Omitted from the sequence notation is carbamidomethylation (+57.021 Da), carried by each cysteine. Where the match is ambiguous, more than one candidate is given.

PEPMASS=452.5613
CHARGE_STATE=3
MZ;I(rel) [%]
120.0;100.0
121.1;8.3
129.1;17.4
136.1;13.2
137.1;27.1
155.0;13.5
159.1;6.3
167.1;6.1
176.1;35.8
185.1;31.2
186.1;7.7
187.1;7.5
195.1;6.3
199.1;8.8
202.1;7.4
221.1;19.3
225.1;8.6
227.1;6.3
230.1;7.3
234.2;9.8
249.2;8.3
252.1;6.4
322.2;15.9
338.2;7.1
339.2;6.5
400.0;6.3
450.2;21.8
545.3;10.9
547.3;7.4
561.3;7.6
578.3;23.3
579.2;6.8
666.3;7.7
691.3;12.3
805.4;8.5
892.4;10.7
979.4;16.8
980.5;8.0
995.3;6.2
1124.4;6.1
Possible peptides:
1. FTQSSNLQQHR(+10): 0.99
Modified residues: a heavy SILAC label on R11
Chemical formula: C50[13C]6H88N16[15N]4O19
Precursor mass error: +0.3 ppm
From protein: Zinc finger protein 526 (ZNF526, Q8TF50)
Species: Homo sapiens
Peak assignments:
120.0 → imm. F
167.1 → y1-18
185.1 → y1
221.1 → a2
249.2 → b2
322.2 → y2
450.2 → y3
545.3 → y9-18^2
561.3 → y4-17
578.3 → y4
579.2 → y4 M+1
691.3 → y5
805.4 → y6
892.4 → y7
979.4 → y8
980.5 → y8 M+1

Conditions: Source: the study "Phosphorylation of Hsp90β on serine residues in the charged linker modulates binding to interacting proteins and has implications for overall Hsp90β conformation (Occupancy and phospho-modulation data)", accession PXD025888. The sample under study is from Homo sapiens. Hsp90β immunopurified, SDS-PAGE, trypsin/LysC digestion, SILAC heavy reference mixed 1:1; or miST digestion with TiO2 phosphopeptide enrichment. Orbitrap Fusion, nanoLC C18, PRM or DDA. Instrument = Orbitrap Fusion. Fragments were measured at unit resolution, so match them within 0.5 m/z.